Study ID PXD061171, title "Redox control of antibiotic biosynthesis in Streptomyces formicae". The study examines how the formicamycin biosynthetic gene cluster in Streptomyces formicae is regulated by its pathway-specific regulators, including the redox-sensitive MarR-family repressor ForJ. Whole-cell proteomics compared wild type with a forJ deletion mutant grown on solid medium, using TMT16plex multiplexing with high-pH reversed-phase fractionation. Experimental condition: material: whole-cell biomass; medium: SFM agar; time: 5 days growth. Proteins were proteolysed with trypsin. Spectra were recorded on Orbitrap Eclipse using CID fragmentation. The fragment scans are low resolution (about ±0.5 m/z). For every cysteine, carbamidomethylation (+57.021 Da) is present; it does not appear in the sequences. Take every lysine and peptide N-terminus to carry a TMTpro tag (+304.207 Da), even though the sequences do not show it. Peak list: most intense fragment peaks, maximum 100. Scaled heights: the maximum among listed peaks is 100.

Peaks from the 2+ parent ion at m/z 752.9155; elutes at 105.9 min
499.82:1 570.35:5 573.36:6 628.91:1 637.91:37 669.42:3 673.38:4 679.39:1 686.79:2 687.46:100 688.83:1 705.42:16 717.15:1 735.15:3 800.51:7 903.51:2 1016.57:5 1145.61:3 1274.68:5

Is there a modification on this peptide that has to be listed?
No, none.

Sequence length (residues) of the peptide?
Peptide length = 10 residues.

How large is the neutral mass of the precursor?
1503.816 Da. Working: subtract the proton mass 1.00728 from the m/z, then multiply by 2.

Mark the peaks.
800.51 [y7] | 705.42 [b3] | 903.51 [b5] | 1016.57 [b6] | 1145.61 [b7] | 1274.68 [b8] | 687.46 [b3-H2O]

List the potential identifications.
WDVPTLEEVL
How sure: 99%

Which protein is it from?
glycerophosphodiester phosphodiesterase (KY5_1352c, A0A291Q3N0), residues 174 to 183.

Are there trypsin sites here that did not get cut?
There are none.